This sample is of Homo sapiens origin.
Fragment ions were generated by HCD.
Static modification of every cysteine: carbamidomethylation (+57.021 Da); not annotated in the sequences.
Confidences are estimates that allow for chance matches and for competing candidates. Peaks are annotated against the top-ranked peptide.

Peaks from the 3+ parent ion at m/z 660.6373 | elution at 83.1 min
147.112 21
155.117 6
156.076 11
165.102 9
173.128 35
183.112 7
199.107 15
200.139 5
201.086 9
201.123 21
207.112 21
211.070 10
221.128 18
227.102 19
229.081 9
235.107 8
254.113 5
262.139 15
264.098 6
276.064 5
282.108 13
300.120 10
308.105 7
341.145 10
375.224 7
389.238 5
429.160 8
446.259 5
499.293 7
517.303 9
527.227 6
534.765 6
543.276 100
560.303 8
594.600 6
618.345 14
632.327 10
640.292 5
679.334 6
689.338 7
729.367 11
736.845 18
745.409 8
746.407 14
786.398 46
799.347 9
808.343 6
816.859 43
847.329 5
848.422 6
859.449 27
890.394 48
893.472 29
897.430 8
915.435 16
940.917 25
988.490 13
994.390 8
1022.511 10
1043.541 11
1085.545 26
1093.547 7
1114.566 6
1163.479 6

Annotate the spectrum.
147.112: y1 +K
262.139: y2 +D
375.224: y3 +L
446.259: y4 +A
560.303: y5 +N
689.338: y6 +E
786.398: y7 +P
915.435: y8 +E
1043.541: y9 +K
1114.566: y10 +A
679.334: y12(2+) +EN
736.845: y13(2+) +D
816.859: y14(2+) +C
890.394: y15(2+) +F
940.917: y16(2+) +T
201.123: b2 +VT
543.276: y5-17
897.430: y8-18
808.343: y14-17(2+)
183.112: b2-18
173.128: a2
199.107: internal-EP-28
200.139: internal-AK
227.102: internal-EP
276.064: internal-CD
308.105: internal-FC
341.145: internal-PEN
640.292: internal-PENALD

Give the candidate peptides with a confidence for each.
VTFCDENAKEPENALDK
Confidence in the match: very strong

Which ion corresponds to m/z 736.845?
The ion y13(2+) accounts for m/z 736.845: the last 13 residues (DENAKEPENALDK), charge 2+.